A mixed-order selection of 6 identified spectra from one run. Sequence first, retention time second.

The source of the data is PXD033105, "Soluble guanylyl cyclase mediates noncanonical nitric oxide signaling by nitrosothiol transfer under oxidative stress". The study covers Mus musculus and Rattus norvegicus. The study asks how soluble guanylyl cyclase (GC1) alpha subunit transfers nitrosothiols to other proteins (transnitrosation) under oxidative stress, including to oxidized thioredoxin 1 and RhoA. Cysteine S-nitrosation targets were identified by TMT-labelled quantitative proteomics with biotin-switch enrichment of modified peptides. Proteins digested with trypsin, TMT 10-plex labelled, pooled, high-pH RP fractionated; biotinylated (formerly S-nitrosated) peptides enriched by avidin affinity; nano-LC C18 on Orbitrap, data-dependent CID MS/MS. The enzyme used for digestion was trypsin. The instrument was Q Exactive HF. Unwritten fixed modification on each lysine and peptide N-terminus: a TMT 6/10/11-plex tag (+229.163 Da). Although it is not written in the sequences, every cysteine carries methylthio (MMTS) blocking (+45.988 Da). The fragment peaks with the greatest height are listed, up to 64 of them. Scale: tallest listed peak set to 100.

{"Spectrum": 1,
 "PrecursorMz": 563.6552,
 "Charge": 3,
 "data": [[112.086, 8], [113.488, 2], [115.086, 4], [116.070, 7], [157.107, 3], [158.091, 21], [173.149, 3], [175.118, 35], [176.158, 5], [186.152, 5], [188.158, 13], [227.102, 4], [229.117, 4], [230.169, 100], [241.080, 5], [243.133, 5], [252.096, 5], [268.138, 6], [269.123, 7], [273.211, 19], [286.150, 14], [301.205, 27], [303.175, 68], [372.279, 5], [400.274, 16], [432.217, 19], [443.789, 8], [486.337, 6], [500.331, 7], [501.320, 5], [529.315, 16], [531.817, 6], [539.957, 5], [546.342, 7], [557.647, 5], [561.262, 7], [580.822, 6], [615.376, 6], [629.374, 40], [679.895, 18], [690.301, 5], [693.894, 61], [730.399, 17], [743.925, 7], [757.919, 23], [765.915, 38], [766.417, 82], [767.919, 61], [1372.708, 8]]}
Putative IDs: {"AVEKLEEEQR": 0.99}
Fragment matches: 112.086 [imm R-NH3] | 157.107 [y(1)-H2O] | 158.091 [y(1)-NH3] | 175.118 [y(1)] | 229.117 [internal VE] | 230.169 [whole tag] | 243.133 [internal LE] | 273.211 [a(1)] | 286.150 [y(2)-NH3] | 301.205 [b(1)] | 303.175 [y(2)] | 372.279 [a(2)] | 400.274 [b(2)] | 432.217 [y(3)] | 443.789 [b(4)²⁺] | 500.331 [b(5)²⁺] | 501.320 [a(3)] | 529.315 [b(3)] | 557.647 [precursor-H2O³⁺] | 561.262 [y(4)] | 580.822 [y(7)²⁺] | 629.374 [b(7)²⁺] | 690.301 [y(5)] | 693.894 [b(8)²⁺] | 757.919 [b(9)²⁺]
Eluted at 88.2 min

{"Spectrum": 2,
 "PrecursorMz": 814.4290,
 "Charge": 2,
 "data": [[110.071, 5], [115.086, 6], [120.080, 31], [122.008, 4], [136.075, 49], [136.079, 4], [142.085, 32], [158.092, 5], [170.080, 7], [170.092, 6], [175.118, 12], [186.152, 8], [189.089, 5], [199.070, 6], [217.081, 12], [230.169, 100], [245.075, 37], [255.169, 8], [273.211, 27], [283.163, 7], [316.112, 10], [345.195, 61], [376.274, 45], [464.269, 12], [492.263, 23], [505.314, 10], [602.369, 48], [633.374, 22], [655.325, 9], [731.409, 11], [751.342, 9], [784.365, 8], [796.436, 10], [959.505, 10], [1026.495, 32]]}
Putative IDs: {"DFYELEPEK": 0.99}
Fragment matches: 120.080 [imm F] | 136.075 [imm Y] | 230.169 [whole tag] | 345.195 [b(1)] | 376.274 [y(1)] | 464.269 [a(2)] | 492.263 [b(2)] | 505.314 [y(2)] | 602.369 [y(3)] | 655.325 [b(3)] | 731.409 [y(4)] | 784.365 [b(4)] | 1026.495 [b(6)]
Eluted at 153.8 min

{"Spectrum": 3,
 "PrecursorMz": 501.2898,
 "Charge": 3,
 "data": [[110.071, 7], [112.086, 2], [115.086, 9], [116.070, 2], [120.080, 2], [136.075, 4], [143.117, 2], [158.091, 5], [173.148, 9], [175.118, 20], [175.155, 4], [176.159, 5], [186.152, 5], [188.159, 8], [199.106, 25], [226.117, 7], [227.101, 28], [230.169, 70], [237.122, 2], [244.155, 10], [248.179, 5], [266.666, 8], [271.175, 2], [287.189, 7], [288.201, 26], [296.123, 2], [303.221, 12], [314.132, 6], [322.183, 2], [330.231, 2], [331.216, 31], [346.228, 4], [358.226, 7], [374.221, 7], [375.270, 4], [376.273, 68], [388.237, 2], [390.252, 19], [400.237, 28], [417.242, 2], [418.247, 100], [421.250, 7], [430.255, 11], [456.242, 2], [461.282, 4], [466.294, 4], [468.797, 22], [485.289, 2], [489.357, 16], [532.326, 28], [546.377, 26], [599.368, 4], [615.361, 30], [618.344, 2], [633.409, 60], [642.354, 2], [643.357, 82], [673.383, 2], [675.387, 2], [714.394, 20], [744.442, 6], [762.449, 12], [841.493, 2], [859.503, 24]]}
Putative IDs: {"TSPQPESGIK": 0.99}
Fragment matches: 199.106 [internal PE-CO] | 226.117 [internal PQ] | 227.101 [internal PE] | 230.169 [whole tag] | 296.123 [internal PES-H2O] | 303.221 [a(1)] | 314.132 [internal PES] | 331.216 [b(1)] | 376.273 [y(1)] | 390.252 [a(2)] | 400.237 [b(2)-H2O] | 418.247 [b(2)] | 421.250 [y(6)-H2O²⁺] | 430.255 [y(6)²⁺] | 489.357 [y(2)] | 546.377 [y(3)] | 615.361 [a(4)] | 633.409 [y(4)] | 643.357 [b(4)] | 744.442 [y(5)-H2O] | 762.449 [y(5)] | 841.493 [y(6)-H2O] | 859.503 [y(6)]
Eluted at 83.3 min

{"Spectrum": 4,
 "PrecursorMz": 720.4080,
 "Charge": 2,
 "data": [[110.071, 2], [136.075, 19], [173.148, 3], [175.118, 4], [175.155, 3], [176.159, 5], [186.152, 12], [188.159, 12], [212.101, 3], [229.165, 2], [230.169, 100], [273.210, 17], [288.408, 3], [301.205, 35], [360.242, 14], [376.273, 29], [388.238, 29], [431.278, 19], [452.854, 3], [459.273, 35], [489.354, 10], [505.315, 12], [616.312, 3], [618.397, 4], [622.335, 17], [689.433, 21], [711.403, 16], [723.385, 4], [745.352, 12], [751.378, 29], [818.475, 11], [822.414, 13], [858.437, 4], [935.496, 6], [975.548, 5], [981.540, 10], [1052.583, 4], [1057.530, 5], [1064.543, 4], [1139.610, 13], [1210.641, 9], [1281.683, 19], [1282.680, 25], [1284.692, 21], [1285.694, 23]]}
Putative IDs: {"ASAYEALEK": 0.99}
Fragment matches: 136.075 [imm Y] | 230.169 [whole tag] | 273.210 [a(1)] | 301.205 [b(1)] | 360.242 [a(2)] | 376.273 [y(1)] | 388.238 [b(2)] | 431.278 [a(3)] | 459.273 [b(3)] | 505.315 [y(2)] | 618.397 [y(3)] | 622.335 [b(4)] | 689.433 [y(4)] | 711.403 [precursor-H2O²⁺] | 723.385 [a(5)] | 751.378 [b(5)] | 818.475 [y(5)] | 822.414 [b(6)] | 935.496 [b(7)] | 981.540 [y(6)] | 1052.583 [y(7)] | 1064.543 [b(8)] | 1139.610 [y(8)]
Eluted at 119.8 min

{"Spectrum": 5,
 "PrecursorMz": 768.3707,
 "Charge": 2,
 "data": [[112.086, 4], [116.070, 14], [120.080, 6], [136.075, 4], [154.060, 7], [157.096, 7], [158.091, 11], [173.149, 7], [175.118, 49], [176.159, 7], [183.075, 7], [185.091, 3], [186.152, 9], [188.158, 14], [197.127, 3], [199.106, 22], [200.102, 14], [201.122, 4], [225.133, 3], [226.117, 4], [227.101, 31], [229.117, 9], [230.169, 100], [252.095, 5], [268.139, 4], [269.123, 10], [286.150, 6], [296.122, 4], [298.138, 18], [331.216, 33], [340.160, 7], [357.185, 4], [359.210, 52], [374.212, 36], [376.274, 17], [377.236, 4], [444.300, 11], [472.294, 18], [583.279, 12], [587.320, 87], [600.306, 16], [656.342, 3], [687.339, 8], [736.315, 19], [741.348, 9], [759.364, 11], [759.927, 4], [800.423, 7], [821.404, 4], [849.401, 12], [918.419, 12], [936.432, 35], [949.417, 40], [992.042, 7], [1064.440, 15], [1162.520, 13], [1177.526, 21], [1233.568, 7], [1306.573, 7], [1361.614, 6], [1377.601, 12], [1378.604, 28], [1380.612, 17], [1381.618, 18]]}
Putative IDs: {"EIDCLSPEAQR": 0.99}
Fragment matches: 112.086 [imm R-NH3] | 157.096 [internal SP-CO] | 158.091 [y(1)-NH3] | 175.118 [y(1)] | 185.091 [internal SP] | 199.106 [internal PE-CO] | 200.102 [internal AQ] | 201.122 [internal LS] | 227.101 [internal PE] | 229.117 [internal ID] | 230.169 [whole tag] | 286.150 [y(2)-NH3] | 298.138 [internal PEA] | 331.216 [a(1)] | 357.185 [y(3)-NH3] | 359.210 [b(1)] | 374.212 [y(3)] | 444.300 [a(2)] | 472.294 [b(2)] | 583.279 [y(5)-NH3] | 587.320 [b(3)] | 600.306 [y(5)] | 687.339 [y(6)] | 736.315 [b(4)] | 759.364 [precursor-H2O²⁺] | 800.423 [y(7)] | 821.404 [a(5)] | 849.401 [b(5)] | 918.419 [b(6)-H2O] | 936.432 [b(6)] | 949.417 [y(8)] | 1064.440 [y(9)] | 1162.520 [b(8)] | 1177.526 [y(10)] | 1233.568 [b(9)] | 1361.614 [b(10)]
Eluted at 142.1 min

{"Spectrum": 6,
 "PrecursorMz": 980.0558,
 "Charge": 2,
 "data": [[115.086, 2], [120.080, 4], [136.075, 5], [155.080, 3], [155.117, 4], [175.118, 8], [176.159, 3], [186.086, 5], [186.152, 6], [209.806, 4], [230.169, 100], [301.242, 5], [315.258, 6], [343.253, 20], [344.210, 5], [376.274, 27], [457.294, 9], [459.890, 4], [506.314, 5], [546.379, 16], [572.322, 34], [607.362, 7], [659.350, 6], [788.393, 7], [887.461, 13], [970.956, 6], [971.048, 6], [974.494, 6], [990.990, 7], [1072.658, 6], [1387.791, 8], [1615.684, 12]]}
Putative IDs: {"GGLDSEVSGPTALGIK": 0.99}
Fragment matches: 230.169 [whole tag] | 344.210 [b(2)] | 376.274 [y(1)] | 457.294 [b(3)] | 546.379 [y(3)] | 572.322 [b(4)] | 659.350 [b(5)] | 788.393 [b(6)] | 887.461 [b(7)] | 971.048 [precursor-H2O²⁺] | 974.494 [b(8)] | 1072.658 [y(9)] | 1387.791 [y(12)]
Eluted at 157.7 min